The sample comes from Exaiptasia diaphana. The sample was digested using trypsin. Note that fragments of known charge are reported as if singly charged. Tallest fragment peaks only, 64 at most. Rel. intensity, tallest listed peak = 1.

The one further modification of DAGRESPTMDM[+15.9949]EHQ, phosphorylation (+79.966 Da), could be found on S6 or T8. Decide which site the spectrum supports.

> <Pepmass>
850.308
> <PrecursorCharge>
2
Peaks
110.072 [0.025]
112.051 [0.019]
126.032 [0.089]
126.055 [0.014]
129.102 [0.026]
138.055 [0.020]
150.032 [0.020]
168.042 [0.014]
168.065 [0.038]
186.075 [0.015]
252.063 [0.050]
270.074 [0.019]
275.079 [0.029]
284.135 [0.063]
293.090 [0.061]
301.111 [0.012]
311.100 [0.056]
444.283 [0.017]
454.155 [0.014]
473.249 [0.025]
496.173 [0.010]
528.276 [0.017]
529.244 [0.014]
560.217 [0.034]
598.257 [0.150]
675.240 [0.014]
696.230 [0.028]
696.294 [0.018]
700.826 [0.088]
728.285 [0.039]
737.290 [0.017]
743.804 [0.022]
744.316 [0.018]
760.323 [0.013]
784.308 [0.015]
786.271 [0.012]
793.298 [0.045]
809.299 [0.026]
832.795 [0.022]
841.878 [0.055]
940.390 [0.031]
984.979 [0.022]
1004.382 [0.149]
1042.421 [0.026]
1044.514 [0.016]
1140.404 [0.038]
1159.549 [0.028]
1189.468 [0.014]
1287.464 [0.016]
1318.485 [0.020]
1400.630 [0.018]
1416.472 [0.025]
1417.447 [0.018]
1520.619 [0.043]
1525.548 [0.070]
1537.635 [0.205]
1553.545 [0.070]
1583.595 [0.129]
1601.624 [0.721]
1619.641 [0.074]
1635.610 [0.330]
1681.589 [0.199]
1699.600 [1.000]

b6 at 696.230, b7 at 793.298 and y8 at 1004.382 can be matched with the modification on S6, but not with it on T8. With the modification at S6, the peptide reads DAGRES[+79.9663]PTMDM[+15.9949]EHQ.

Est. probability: 0.99
Interpreted peaks: 284.135: y2, 560.217: y4, 675.240: y5, 1004.382: y8, 529.244: b5, 696.230: b6, 793.298: b7, 1140.404: b10, 1416.472: b12, 1553.545: b13, 940.390: y8-CH4SO, 743.804: y13-H3PO4²⁺, 598.257: b6-H3PO4, 1042.421: b10-H3PO4, 1189.468: b11-H3PO4, 1318.485: b12-H3PO4, 728.285: b13-H3PO4²⁺, 1525.548: a13, 1699.600: precursor, 110.072: Imm-H